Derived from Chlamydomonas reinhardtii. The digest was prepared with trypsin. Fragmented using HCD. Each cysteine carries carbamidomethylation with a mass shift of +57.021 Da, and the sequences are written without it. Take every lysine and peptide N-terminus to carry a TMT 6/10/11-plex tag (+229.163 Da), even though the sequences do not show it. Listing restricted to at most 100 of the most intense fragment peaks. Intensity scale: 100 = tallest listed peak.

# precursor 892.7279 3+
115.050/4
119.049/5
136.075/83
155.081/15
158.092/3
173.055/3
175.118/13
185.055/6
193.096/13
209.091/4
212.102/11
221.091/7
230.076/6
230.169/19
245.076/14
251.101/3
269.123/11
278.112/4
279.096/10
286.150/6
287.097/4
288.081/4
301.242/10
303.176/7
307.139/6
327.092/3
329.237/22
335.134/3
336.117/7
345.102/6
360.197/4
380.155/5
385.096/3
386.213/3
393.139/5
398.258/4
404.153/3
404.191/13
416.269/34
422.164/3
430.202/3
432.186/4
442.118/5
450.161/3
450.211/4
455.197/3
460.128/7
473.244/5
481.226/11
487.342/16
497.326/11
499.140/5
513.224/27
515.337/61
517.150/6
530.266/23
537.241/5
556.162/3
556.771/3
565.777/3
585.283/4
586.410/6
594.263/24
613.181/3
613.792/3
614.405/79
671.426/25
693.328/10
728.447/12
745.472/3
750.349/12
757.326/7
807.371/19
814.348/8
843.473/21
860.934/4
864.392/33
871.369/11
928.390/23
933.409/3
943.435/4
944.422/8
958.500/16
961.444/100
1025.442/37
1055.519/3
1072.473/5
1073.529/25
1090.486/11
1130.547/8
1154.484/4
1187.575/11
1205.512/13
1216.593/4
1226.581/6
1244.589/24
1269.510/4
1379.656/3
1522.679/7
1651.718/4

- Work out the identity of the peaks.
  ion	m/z
y1 +R	175.118
y2 +Q	303.176
y3 +M[Oxidation]	450.211
y4 +S	537.241
y4^2	269.123
y5 +G	594.263
y6 +Y	757.326
y7 +G	814.348
y8 +G	871.369
y9 +G	928.390
y10 +P	1025.442
y10^2	513.224
y11 +E	1154.484
y12 +D	1269.510
b1 +V	329.237
b2 +S	416.269
b3 +V	515.337
b4 +V	614.405
b5 +G	671.426
b6 +G	728.447
b7 +D	843.473
b8 +D	958.500
b9 +D	1073.529
b10 +G	1130.547
b11 +G	1187.575
b12 +G	1244.589
b14 +YD	1522.679
b15 +E	1651.718
y1-NH3	158.092
y2-NH3	286.150
y3-CH4SO	386.213
y4-CH4SO	473.244
y5-CH4SO	530.266
y6-CH4SO	693.328
y7-CH4SO	750.349
y8-CH4SO	807.371
y9-CH4SO	864.392
y10-CH4SO	961.444
y10-CH4SO^2	481.226
y11-CH4SO	1090.486
y12-CH4SO	1205.512
b2-H2O	398.258
b3-H2O	497.326
b9-H2O	1055.519
b12-H2O	1226.581
a1	301.242
a3	487.342
a4	586.410
a12	1216.593
int. GG	115.050
int. PG	155.081
int. GD	173.055
int. GY-CO	193.096
int. PGG	212.102
int. GY	221.091
int. GGD	230.076
int. DE	245.076
int. YD-CO	251.101
int. GGY	278.112
int. YD	279.096
int. DGGG	287.097
int. GDD	288.081
int. GGGY	335.134
int. GYD	336.117
int. GGDD	345.102
int. GGYD	393.139
int. PGGGY	432.186
imm. Y	136.075
intact tag	230.169

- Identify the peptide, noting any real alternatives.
  VSVVGGDDDGGGYDEPGGGYGSM[Oxidation]QR
Estimated probability: 0.99

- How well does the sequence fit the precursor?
  Error in ppm: +0.4 (calculated m/z 892.7276).

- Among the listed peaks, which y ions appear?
  y1, y2, y3, y4, y5, y6, y7, y8, y9, y10, y11 and y12.

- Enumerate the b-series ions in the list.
  b1, b2, b3, b4, b5, b6, b7, b8, b9, b10, b11, b12, b14 and b15.

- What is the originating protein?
  Intraflagellar transport protein 25 (IFT25, B8LIX8), residues 129 to 153.